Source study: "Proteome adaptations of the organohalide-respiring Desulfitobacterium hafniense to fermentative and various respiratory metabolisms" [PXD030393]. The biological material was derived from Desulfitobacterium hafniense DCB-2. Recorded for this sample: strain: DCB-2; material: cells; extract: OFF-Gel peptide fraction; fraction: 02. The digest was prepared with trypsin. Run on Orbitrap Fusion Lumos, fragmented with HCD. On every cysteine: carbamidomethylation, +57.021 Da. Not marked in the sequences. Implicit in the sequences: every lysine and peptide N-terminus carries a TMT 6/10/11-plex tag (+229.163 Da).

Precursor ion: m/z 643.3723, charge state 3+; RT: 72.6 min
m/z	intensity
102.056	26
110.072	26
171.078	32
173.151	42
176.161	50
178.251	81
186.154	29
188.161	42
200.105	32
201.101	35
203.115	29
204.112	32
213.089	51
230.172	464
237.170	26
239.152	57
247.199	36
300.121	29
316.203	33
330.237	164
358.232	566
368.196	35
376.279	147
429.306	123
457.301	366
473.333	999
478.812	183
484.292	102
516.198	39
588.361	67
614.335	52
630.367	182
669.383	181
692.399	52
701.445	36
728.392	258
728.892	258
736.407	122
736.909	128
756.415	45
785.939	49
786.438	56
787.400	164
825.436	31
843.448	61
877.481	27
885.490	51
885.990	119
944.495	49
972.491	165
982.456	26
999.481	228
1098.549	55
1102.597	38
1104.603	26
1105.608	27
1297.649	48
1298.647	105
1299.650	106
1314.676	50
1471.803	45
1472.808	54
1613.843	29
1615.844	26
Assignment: QVPDSSEVRIDPK
Certainty: 0.99
Theoretical neutral mass: 1927.0780 Da
Backbone bonds with an ion: 10 of 12
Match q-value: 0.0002
Taxon: Desulfitobacterium hafniense
Assignments: 473.333 = y2, 358.232 = b1, 230.172 = intact tag, 457.301 = b2, 728.392 = b11 2+, 728.892 = b11 2+ 13C, 478.812 = y6 2+, 630.367 = y9 2+, 669.383 = b4, 972.491 = b7, 330.237 = a1, 376.279 = y1, 736.909 = y11 2+ 13C, 429.306 = a2, 736.407 = y11 2+, 484.292 = internal-VRID, 588.361 = y3, 843.448 = b6, 786.438 = y12 2+ 13C, 1472.808 = y11 13C, 614.335 = b9 2+, 213.089 = internal-PD, 785.939 = y12 2+, 944.495 = a7, 1471.803 = y11, 756.415 = b5, 516.198 = internal-PDSSE, 701.445 = y4, 825.436 = b6-H2O, 300.121 = internal-PDS, 237.170 = y2 2+, 102.056 = E immonium